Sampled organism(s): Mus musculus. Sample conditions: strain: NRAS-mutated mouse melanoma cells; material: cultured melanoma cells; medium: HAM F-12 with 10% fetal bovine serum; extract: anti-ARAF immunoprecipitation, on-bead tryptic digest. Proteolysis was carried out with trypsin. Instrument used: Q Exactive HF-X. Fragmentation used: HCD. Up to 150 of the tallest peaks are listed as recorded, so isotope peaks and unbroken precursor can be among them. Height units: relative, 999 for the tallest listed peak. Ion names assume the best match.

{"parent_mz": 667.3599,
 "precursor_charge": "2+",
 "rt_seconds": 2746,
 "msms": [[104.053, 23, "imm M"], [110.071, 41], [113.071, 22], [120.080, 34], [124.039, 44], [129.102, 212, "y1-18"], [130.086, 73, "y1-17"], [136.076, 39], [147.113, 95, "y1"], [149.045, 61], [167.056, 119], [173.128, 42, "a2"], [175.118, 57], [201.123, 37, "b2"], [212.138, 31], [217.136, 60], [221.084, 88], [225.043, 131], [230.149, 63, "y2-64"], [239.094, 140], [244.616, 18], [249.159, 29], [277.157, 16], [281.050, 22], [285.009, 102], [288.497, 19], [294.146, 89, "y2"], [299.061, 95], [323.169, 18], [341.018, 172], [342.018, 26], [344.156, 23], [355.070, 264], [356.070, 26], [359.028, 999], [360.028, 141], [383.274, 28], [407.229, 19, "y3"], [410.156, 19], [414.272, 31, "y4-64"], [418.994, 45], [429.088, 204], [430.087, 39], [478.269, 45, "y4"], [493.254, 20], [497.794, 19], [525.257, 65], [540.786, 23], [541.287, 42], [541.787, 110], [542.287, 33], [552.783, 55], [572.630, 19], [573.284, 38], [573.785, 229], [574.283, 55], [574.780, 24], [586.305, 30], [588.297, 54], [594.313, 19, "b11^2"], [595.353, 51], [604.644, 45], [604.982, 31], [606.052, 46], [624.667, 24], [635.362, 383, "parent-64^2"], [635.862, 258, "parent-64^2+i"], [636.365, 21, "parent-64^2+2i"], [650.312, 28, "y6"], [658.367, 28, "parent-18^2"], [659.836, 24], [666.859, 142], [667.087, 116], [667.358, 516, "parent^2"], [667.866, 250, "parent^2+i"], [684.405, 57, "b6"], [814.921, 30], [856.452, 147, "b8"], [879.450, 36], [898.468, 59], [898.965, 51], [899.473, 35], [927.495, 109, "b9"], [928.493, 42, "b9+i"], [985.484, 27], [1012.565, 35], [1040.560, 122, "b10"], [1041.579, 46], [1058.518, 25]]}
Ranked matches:
1) SILRVDGDALM(ox)K [99%]
PTMs: oxidation on M11
Calculated mass: 1332.7071 Da
Share of listed intensity explained: 36%
Bonds covered: 6 of 11
From protein: Protein LLP homolog (Llph, Q9D945)
Taxon: Mus musculus
Measured neutral mass: 1332.705 Da
Order not fixed by the main ion series: S1-I2, L3-D6, G7-D8